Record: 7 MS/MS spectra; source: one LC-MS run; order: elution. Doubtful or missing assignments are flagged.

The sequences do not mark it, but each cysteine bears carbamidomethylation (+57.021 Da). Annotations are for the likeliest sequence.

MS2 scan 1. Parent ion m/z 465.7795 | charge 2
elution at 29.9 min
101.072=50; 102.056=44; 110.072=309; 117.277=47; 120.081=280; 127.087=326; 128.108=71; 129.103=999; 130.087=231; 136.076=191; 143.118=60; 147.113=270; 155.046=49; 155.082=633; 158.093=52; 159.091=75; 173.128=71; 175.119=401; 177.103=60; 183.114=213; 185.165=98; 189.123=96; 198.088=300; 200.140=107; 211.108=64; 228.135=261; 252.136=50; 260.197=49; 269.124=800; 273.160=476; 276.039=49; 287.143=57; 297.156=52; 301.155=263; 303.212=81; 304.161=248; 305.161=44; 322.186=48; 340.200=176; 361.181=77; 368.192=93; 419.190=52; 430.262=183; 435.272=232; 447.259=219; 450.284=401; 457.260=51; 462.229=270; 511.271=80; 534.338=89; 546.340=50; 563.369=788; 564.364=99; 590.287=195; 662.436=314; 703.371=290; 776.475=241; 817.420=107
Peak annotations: 120.081 -> Imm-F; 127.087 -> a2; 129.103 -> y1-H2O; 130.087 -> y1-NH3; 147.113 -> y1; 155.082 -> b2; 269.124 -> b3; 303.212 -> y2; 340.200 -> a4; 368.192 -> b4; 450.284 -> y3; 546.340 -> y4-NH3; 563.369 -> y4; 662.436 -> y5; 776.475 -> y6
Interpretation: [Delta:H(2)C(2)]-AGNVIFRK
ID confidence: more likely than not, 75%
Also possible: something else (less likely, 25%)

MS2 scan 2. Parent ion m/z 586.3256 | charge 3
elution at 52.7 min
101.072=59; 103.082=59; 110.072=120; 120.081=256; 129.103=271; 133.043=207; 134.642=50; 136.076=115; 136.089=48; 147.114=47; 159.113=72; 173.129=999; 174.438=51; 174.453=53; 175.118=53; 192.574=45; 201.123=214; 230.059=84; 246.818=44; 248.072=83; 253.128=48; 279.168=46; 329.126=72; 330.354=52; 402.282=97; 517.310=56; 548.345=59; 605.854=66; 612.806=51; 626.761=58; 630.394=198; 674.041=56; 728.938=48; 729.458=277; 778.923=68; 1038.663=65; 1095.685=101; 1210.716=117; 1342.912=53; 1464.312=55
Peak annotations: 129.103 -> y1-H2O; 133.043 -> Imm-C(cam); 147.114 -> y1; 173.129 -> a2; 201.123 -> b2; 402.282 -> y3; 517.310 -> y4; 548.345 -> y10++; 605.854 -> y11++; 630.394 -> y5; 729.458 -> y6; 778.923 -> y14++; 1038.663 -> y9; 1095.685 -> y10; 1210.716 -> y11
Interpretation: TVCSVN[Deamidated]GPLVVLDRVK
ID confidence: highly likely, 90%
Elemental formula: C76H133N21O24S
Precursor mass error: -0.2 ppm
Protein match: V-type proton ATPase subunit B, kidney isoform (ATP6V1B1, P15313)

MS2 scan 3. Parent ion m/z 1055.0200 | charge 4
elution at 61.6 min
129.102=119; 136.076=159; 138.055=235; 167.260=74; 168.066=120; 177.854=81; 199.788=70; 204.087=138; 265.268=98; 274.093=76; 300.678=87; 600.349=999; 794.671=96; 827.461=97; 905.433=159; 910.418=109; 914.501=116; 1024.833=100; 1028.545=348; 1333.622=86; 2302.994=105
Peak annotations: 129.102 -> y1-H2O; 136.076 -> Imm-Y; 300.678 -> b6++; 600.349 -> b6; 1333.622 -> y23++
Interpretation: KFGPLGWNIPYEFNSADFSASVQFIQNHLDECDIKK with an M+2 precursor
ID confidence: about even, 45%
Also possible: something else (about even, 55%)

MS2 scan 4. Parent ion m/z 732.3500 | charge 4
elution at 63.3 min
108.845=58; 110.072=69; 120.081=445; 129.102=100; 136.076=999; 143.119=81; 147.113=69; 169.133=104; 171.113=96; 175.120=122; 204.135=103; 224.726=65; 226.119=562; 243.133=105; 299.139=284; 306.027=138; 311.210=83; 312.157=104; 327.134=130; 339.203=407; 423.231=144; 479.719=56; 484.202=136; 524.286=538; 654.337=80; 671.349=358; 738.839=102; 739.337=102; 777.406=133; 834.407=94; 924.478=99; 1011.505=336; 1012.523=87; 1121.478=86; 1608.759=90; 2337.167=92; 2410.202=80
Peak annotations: 110.072 -> Imm-H; 120.081 -> Imm-F; 136.076 -> Imm-Y; 175.120 -> y1; 299.139 -> a2; 312.157 -> internal PVD; 327.134 -> b2; 423.231 -> y3; 484.202 -> internal PVDGD; 524.286 -> y4; 654.337 -> y5-NH3; 671.349 -> y5; 738.839 -> b13-H2O++; 739.337 -> b13-NH3++; 834.407 -> y6; 1121.478 -> y9
Interpretation: YYAGWADKIHGMTIPVDGDYFTFTR with an M+2 precursor
ID confidence: highly likely, 90%
Elemental formula: C137H190N32O38S
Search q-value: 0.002
Protein match: Retinal dehydrogenase 2 (ALDH1A2, O94788)

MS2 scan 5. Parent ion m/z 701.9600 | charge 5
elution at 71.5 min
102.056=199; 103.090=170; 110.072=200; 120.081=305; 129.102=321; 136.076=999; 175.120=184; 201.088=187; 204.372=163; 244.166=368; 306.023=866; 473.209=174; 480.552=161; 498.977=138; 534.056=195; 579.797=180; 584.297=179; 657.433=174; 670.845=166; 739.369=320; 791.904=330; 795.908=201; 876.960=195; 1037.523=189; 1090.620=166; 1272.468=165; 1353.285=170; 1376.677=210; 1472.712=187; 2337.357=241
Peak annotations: 102.056 -> Imm-E; 110.072 -> Imm-H; 120.081 -> Imm-F; 129.102 -> y1-H2O; 136.076 -> Imm-Y; 201.088 -> internal AE; 244.166 -> y2; 579.797 -> y9-H2O++; 670.845 -> b13++; 739.369 -> y12++; 791.904 -> b15++; 795.908 -> y13++; 876.960 -> b17++; 1376.677 -> y11
Interpretation: TAHKN[Deamidated]GSTLKETAIELGYLTAEQFDEWVKPK
ID confidence: about even, 50%
Also possible: something else (about even, 50%)

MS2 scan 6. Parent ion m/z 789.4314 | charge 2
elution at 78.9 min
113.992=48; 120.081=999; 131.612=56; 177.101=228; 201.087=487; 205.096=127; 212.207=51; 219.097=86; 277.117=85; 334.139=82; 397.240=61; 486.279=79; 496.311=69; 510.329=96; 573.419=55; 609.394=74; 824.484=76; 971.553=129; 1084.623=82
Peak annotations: 120.081 -> Imm-F; 177.101 -> internal GF-CO; 201.087 -> y2-H2O; 205.096 -> internal GF; 219.097 -> y2; 277.117 -> internal FE; 334.139 -> internal GFE; 397.240 -> b3; 486.279 -> b8++; 510.329 -> b4; 609.394 -> b5; 824.484 -> b7; 971.553 -> b8; 1084.623 -> b9
Interpretation: [Delta:H(2)C(2)]-LKEIVTNFLAGFEA
ID confidence: highly likely, 85%
Also possible: something else (less likely, 15%)
Precursor mass error: -1.2 ppm
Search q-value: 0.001
Protein match: ATP synthase F(1) complex subunit alpha, mitochondrial (ATP5F1A, P25705)

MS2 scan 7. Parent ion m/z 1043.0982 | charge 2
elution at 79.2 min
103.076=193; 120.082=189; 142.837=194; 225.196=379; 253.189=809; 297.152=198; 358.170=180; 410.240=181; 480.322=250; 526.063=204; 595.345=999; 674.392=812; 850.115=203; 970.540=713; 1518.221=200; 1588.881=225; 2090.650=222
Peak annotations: 120.082 -> Imm-F; 225.196 -> a2; 253.189 -> b2; 410.240 -> internal LPAQ; 480.322 -> b4; 595.345 -> b5; 674.392 -> y6; 970.540 -> y9
Interpretation: [Delta:H(2)C(2)]-LLVQDFFLLPAQPMISVK
ID confidence: about even, 40%
Also possible: something else (about even, 60%)

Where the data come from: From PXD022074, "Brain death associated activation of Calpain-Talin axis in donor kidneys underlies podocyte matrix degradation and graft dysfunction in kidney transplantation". Origin (species): Homo sapiens. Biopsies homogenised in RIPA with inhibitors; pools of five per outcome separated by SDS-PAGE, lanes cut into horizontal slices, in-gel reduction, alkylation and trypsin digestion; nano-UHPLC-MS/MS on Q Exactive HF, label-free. Recorded for this sample: run type: fraction series; material: kidney cortex biopsy, pooled; fraction: gel slice 13. The proteins were cleaved with trypsin. Spectra were acquired on Q Exactive HF.